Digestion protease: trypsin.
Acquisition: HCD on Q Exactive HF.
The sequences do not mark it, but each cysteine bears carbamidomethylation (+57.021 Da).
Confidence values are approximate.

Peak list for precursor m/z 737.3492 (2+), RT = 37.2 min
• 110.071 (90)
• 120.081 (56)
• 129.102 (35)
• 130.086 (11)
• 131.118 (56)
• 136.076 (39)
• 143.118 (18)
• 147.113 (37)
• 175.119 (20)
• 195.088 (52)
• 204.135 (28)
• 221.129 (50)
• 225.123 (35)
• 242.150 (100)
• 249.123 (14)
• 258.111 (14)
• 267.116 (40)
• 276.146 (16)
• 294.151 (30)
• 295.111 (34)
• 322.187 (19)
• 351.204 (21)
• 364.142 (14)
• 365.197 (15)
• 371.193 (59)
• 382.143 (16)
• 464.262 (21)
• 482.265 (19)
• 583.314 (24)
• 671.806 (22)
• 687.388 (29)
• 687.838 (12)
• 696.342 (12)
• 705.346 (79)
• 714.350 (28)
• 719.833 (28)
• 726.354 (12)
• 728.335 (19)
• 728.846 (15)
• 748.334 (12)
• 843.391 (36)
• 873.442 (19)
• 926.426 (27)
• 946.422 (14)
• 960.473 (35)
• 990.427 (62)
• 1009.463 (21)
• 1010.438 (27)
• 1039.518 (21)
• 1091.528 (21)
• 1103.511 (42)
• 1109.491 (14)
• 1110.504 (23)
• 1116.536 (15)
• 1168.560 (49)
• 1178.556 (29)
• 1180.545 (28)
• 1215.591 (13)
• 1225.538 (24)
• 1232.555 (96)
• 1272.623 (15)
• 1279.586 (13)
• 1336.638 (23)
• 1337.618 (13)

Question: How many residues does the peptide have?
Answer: The peptide is 13 residues long.

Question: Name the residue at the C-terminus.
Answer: Lysine, written K.

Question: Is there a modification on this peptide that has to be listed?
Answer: Yes, specifically oxidation on M8.

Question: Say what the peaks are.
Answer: 147.113 = y1 +K, 204.135 = y2 +G, 351.204 = y3 +F, 748.334 = y6 +M[Oxidation]SY, 1010.438 = y8 +FD, 1109.491 = y9 +V, 1180.545 = y10 +A, 1279.586 = y11 +V, 1336.638 = y12 +G, 195.088 = b2 +HG, 294.151 = b3 +V, 365.197 = b4 +A, 464.262 = b5 +V, 726.354 = b7 +FD, 129.102 = y1-H2O, 130.086 = y1-NH3, 1116.536 = y10-CH4SO, 1272.623 = y12-CH4SO, 276.146 = b3-H2O, 705.346 = parent-CH4SO^2, 728.335 = parent-H2O^2, 728.846 = parent-NH3^2, 110.071 = immonium H, 120.081 = immonium F, 136.076 = immonium Y

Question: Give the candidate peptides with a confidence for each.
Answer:
* HGVAVFDM[Oxidation]SYFGK | 0.98
Likely co-fragmented peptide: LQEIM[Oxidation]EMTSTFK, 2+, precursor 737.35. Ions: 242.150 = b2, 371.193 = b3, 482.265 = y4, 714.350 = y6, 843.391 = y7, 990.427 = y8, 1103.511 = y9, 1232.555 = y10